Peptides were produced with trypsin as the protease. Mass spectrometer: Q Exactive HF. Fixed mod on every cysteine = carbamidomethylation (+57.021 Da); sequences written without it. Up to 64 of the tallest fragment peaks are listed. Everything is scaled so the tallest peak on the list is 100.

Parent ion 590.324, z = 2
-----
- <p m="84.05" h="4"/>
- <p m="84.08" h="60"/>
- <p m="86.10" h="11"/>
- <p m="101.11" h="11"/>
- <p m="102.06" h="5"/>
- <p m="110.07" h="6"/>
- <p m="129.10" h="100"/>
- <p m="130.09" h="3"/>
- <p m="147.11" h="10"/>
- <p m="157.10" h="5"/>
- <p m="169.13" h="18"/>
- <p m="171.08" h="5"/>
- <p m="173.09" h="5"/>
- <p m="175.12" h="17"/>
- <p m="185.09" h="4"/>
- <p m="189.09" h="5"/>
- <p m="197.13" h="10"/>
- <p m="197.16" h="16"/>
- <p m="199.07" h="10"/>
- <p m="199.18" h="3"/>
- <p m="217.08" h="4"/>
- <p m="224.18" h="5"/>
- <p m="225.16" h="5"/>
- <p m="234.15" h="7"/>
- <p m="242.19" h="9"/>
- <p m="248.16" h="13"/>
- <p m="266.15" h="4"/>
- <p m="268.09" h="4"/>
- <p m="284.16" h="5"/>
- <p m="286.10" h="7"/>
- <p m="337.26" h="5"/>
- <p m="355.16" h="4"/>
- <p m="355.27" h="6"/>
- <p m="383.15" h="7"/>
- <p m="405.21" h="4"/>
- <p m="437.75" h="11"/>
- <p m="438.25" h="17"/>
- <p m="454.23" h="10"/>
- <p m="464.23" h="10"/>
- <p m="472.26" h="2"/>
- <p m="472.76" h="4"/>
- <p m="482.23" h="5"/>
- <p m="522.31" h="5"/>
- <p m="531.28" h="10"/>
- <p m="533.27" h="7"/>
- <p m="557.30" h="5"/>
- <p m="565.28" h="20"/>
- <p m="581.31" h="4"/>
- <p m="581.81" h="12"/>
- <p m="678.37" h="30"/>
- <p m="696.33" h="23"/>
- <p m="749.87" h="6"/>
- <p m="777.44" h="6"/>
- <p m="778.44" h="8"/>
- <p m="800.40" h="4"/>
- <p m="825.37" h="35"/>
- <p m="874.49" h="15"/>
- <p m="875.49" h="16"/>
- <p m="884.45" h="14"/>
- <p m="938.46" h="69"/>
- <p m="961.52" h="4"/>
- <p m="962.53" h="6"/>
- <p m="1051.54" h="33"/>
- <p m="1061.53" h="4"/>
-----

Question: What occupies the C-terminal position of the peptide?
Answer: Arginine, R.

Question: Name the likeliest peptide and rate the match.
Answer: KLLEYQTER - 99%

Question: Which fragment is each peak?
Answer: imm. E-H2O 84.05; imm. K-NH3 84.08; imm. L/I 86.10; a1 101.11; imm. E 102.06; y1 175.12; b2-H2O 224.18; b2-NH3 225.16; b4-NH3²⁺ 234.15; b2 242.19; b3-H2O 337.26; b3 355.27; y3 405.21; y4 533.27; p-H2O²⁺ 581.31; p-NH3²⁺ 581.81; y5 696.33; y6 825.37; y7 938.46; y8 1051.54
Likely co-fragmented peptide: ESSPVLTSETK, charge 2, m/z 589.30; its peaks: y1 147.11; b2 217.08; y2 248.16; y4 464.23; y5 565.28; y6 678.37; y7 777.44; y8 874.49; y9 961.52